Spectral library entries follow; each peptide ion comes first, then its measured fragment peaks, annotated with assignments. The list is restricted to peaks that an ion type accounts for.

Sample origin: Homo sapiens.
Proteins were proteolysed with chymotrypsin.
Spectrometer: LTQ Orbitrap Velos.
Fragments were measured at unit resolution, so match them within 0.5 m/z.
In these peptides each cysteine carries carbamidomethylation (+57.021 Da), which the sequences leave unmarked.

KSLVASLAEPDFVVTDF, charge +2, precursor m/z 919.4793
382.27 6 y3
428.41 3 b4
499.39 3 b5
580.27 4 y5
586.38 3 b6
679.40 14 b13^2
699.51 16 b7
727.45 3 y6
728.98 20 b14^2
770.55 37 b8
771.57 4 b8 13C
779.55 21 b15^2
828.03 12 b16-H2O^2
836.98 47 b16^2
899.59 100 b9
900.62 13 b9 13C
939.51 67 y8
940.55 11 y8 13C
1068.50 26 y9
1069.44 6 y9 13C
1111.74 6 b11
1139.54 15 y10
1140.53 2 y10 13C
1252.64 5 y11
1258.63 15 b12
1259.68 4 b12 13C
1357.75 37 b13
1358.73 8 b13 13C
1410.72 5 y13
1456.80 49 b14
1457.81 13 b14 13C
Confidence: near certain, 99%

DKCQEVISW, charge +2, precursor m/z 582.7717
205.09 10 y1
292.23 41 y2
405.32 14 y3
504.27 11 y4
532.26 7 b4
573.53 60 precursor-H2O^2
633.41 5 y5
661.34 14 b5
760.40 33 b6
873.48 100 b7
874.45 6 b7 13C
921.54 5 y7
960.52 33 b8
Confidence: near certain, 99%

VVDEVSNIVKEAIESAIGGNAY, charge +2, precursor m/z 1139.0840
481.23 5 y5
594.22 7 y6
665.20 6 y7
752.41 14 y8
753.39 5 y8 13C
856.53 4 b8
881.42 17 y9
882.50 4 y9 13C
899.20 9 b17^2
955.46 10 b9
956.51 6 b9 13C
994.49 15 y10
995.53 7 y10 13C
1013.38 9 b20^2
1048.87 100 b21^2
1083.74 3 b10
1283.63 25 b12
1284.67 11 b12 13C
1322.65 9 y13
1323.81 5 y13 13C
1396.82 31 b13
1397.89 24 b13 13C
1421.76 4 y14
1422.78 2 y14 13C
1525.79 31 b14
1526.81 19 b14 13C
1612.84 11 b15
1613.86 7 b15 13C
1666.01 3 b16-H2O
1683.90 16 b16
1684.95 10 b16 13C
1797.00 33 b17
1798.02 30 b17 13C
1854.02 4 b18
1855.07 2 b18 13C
Confidence: near certain, 99%

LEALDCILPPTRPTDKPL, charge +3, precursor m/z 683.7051
561.51 100 y10^2
617.79 15 y11^2
665.61 8 y12-H2O^2
674.45 20 y12^2
754.46 7 y13^2
812.21 29 y14^2
868.79 12 y15^2
904.30 54 y16^2
928.54 22 b8
929.62 5 b8 13C
968.47 3 y17^2
Confidence: near certain, 99%

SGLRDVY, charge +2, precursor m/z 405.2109
136.04 6 Imm-Y
145.05 3 b2
165.10 10 y1-NH3
182.10 31 y1
240.19 7 b3-H2O
395.73 73 precursor-H2O^2
511.24 3 b5-H2O
529.30 6 b5
552.27 11 y4
628.42 100 b6
629.38 4 b6 13C
665.43 11 y5
Confidence: near certain, 99%